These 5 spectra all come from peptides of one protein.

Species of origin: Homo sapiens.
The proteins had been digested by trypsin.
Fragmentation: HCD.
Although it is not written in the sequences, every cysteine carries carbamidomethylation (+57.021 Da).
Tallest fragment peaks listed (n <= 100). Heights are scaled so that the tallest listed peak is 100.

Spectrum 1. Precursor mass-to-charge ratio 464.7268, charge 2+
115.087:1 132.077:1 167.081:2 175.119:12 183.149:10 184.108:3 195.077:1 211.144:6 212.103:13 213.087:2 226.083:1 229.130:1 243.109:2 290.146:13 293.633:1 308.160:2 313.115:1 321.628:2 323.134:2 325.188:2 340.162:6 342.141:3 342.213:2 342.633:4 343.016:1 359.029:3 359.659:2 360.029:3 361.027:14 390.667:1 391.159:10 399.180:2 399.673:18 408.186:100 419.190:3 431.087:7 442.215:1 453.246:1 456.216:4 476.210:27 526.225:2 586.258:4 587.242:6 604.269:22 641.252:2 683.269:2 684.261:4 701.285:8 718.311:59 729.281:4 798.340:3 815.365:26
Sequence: LPNQGEDR - 0.99
Fragment matches: 175.119 [y1]; 290.146 [y2]; 419.190 [y3]; 476.210 [y4]; 604.269 [y5]; 718.311 [y6]; 359.659 [y6^2]; 815.365 [y7]; 408.186 [y7^2]; 211.144 [b2]; 325.188 [b3]; 453.246 [b4]; 586.258 [y5-H2O]; 587.242 [y5-NH3]; 293.633 [y5-H2O^2]; 701.285 [y6-NH3]; 798.340 [y7-NH3]; 399.180 [y7-H2O^2]; 399.673 [y7-NH3^2]; 308.160 [b3-NH3]; 183.149 [a2]; 456.216 [p-NH3^2]; 184.108 [int PN-CO]; 212.103 [int PN]; 243.109 [int NQ]; 340.162 [int PNQ]; 526.225 [int PNQGE]; 641.252 [int PNQGED]

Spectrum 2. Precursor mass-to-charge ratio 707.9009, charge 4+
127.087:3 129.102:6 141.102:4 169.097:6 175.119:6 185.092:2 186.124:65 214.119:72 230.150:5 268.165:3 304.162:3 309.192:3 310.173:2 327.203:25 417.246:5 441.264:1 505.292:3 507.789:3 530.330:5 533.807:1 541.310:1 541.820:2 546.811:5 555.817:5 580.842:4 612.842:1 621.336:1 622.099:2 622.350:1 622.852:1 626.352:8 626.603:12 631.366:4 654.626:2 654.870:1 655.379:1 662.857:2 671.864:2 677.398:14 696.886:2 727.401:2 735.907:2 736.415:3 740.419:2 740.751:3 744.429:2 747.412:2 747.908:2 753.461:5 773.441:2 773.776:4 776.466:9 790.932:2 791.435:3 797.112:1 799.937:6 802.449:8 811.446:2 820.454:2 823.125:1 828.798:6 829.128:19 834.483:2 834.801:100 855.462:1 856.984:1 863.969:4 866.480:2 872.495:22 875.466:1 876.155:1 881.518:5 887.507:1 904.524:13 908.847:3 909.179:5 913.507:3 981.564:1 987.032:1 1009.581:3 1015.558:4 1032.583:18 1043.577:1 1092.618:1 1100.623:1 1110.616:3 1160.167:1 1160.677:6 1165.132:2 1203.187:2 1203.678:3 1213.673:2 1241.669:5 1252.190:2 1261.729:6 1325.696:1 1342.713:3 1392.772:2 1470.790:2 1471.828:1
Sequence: NVIPSVTRVLQQTMTKQQVFLLER - 0.99
Fragment matches: 175.119 [y1]; 304.162 [y2]; 417.246 [y3]; 530.330 [y4]; 677.398 [y5]; 776.466 [y6]; 904.524 [y7]; 1032.583 [y8]; 1160.677 [y9]; 580.842 [y9^2]; 1261.729 [y10]; 631.366 [y10^2]; 1392.772 [y11]; 696.886 [y11^2]; 747.412 [y12^2]; 811.446 [y13^2]; 875.466 [y14^2]; 740.419 [y18^3]; 773.441 [y19^3]; 802.449 [y20^3]; 834.801 [y21^3]; 626.352 [y21^4]; 872.495 [y22^3]; 654.626 [y22^4]; 214.119 [b2]; 327.203 [b3]; 1015.558 [y8-NH3]; 507.789 [y8-H2O^2]; 622.852 [y10-NH3^2]; 309.192 [b3-H2O]; 310.173 [b3-NH3]; 186.124 [a2]; 185.092 [int PS]; 230.150 [int TK]; 541.310 [int PSVTR]; 626.603 [y21^4+i]; 740.751 [y18^3+i]; 747.908 [y12^2+i]; 773.776 [y19^3+i]

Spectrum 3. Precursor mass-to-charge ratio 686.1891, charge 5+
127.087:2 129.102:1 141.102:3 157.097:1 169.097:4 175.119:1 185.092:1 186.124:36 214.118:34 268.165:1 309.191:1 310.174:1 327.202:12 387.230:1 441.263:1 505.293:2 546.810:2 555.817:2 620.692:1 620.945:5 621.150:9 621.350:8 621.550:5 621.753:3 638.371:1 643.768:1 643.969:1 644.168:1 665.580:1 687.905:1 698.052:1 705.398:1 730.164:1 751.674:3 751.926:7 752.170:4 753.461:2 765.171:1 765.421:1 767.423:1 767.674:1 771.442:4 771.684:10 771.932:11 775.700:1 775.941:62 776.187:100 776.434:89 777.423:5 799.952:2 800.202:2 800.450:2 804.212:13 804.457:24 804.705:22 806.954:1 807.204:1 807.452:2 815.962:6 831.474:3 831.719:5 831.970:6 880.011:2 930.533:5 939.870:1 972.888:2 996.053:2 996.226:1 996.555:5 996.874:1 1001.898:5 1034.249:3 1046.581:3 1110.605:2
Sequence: NVIPSVTRVLQQTMTKQQVFLLERWKQR - 0.99
Fragment matches: 175.119 [y1]; 387.230 [y5^2]; 638.371 [y9^2]; 687.905 [y10^2]; 751.926 [y11^2]; 815.962 [y12^2]; 880.011 [y13^2]; 930.533 [y14^2]; 620.692 [y14^3]; 996.053 [y15^2]; 1046.581 [y16^2]; 698.052 [y16^3]; 1110.605 [y17^2]; 972.888 [y23^3]; 1001.898 [y24^3]; 1034.249 [y25^3]; 620.945 [y25^5]; 214.118 [b2]; 327.202 [b3]; 806.954 [y12-H2O^2]; 807.452 [y12-NH3^2]; 309.191 [b3-H2O]; 310.174 [b3-NH3]; 186.124 [a2]; 621.150 [y25^5+i]; 621.350 [y25^5+2i]; 621.550 [y25^5+3i]; 996.555 [y15^2+i]

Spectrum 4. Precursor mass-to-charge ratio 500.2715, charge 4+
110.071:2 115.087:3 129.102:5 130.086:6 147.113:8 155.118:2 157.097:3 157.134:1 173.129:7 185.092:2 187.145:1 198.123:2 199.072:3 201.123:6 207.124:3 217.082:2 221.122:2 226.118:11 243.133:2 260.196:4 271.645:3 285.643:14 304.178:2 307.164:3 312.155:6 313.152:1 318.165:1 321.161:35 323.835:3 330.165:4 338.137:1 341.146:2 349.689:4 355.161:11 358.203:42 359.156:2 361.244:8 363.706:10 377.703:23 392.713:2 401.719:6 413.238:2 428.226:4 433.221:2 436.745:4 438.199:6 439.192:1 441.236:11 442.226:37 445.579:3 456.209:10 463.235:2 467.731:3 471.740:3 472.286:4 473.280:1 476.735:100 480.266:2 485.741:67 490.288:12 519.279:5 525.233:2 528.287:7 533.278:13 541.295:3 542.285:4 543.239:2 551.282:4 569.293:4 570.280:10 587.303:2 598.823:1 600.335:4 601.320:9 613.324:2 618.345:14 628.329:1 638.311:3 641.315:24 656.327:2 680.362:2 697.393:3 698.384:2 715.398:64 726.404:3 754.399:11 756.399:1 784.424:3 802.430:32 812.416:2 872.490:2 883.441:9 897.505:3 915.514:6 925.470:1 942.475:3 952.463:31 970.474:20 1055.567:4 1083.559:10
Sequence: RFHEALESILSPQETLK - 0.99
Fragment matches: 147.113 [y1]; 260.196 [y2]; 361.244 [y3]; 490.288 [y4]; 618.345 [y5]; 715.398 [y6]; 358.203 [y6^2]; 802.430 [y7]; 401.719 [y7^2]; 915.514 [y8]; 304.178 [b2]; 441.236 [b3]; 221.122 [b3^2]; 570.280 [b4]; 285.643 [b4^2]; 641.315 [b5]; 321.161 [b5^2]; 754.399 [b6]; 377.703 [b6^2]; 883.441 [b7]; 442.226 [b7^2]; 970.474 [b8]; 485.741 [b8^2]; 1083.559 [b9]; 542.285 [b9^2]; 598.823 [b10^2]; 129.102 [y1-H2O]; 130.086 [y1-NH3]; 600.335 [y5-H2O]; 601.320 [y5-NH3]; 697.393 [y6-H2O]; 349.689 [y6-NH3^2]; 784.424 [y7-H2O]; 392.713 [y7-H2O^2]; 897.505 [y8-H2O]; 312.155 [b5-H2O^2]; 433.221 [b7-H2O^2]; 952.463 [b8-H2O]; 476.735 [b8-H2O^2]; 533.278 [b9-H2O^2]; 413.238 [a3]; 613.324 [a5]; 726.404 [a6]; 942.475 [a8]; 1055.567 [a9]; 157.097 [int SP-CO]; 173.129 [int SI-CO]; 185.092 [int SP]; 198.123 [int PQ-CO]; 199.072 [int ES-H2O]; 201.123 [int SI]; 217.082 [int ES]; 226.118 [int PQ]; 243.133 [int LE]; 313.152 [int SPQ]; 330.165 [int LES]; 341.146 [int QET-H2O]; 355.161 [int PQE]; 359.156 [int QET]; 456.209 [int PQET]; 569.293 [int PQETL]; 110.071 [Imm-H]

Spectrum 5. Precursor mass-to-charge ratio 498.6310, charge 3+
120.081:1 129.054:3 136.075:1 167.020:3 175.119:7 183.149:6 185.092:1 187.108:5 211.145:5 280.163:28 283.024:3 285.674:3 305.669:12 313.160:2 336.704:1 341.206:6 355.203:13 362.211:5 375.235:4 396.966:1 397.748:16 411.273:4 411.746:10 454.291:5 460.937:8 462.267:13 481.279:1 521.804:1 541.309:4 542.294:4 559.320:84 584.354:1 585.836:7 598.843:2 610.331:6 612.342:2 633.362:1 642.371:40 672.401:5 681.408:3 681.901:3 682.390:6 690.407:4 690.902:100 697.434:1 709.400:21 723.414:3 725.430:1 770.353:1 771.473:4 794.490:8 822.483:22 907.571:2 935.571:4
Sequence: IPLQRN[Deamidated]VIPSVTR - 0.95
Fragment matches: 175.119 [y1]; 375.235 [y3]; 462.267 [y4]; 559.320 [y5]; 280.163 [y5^2]; 672.401 [y6]; 336.704 [y6^2]; 771.473 [y7]; 521.804 [y9^2]; 585.836 [y10^2]; 642.371 [y11^2]; 690.902 [y12^2]; 460.937 [y12^3]; 211.145 [b2]; 723.414 [b6]; 362.211 [b6^2]; 822.483 [b7]; 411.746 [b7^2]; 935.571 [b8]; 541.309 [y5-H2O]; 542.294 [y5-NH3]; 681.901 [y12-H2O^2]; 682.390 [y12-NH3^2]; 183.149 [a2]; 794.490 [a7]; 907.571 [a8]; 185.092 [int PS]; 187.108 [int SV]; 610.331 [int PLQRN[Deamidated]]; 709.400 [int PLQRN[Deamidated]V]

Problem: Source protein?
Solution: Mitochondrial genome maintenance exonuclease 1 (MGME1, Q9BQP7).

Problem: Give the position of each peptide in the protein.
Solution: LPNQGEDR (87-94), IPLQRNVIPSVTR (123-135), NVIPSVTRVLQQTMTKQQVFLLER (128-151), NVIPSVTRVLQQTMTKQQVFLLERWKQR (128-155), RFHEALESILSPQETLK (178-194).

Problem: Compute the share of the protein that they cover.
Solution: 58 of 344 residues (17%).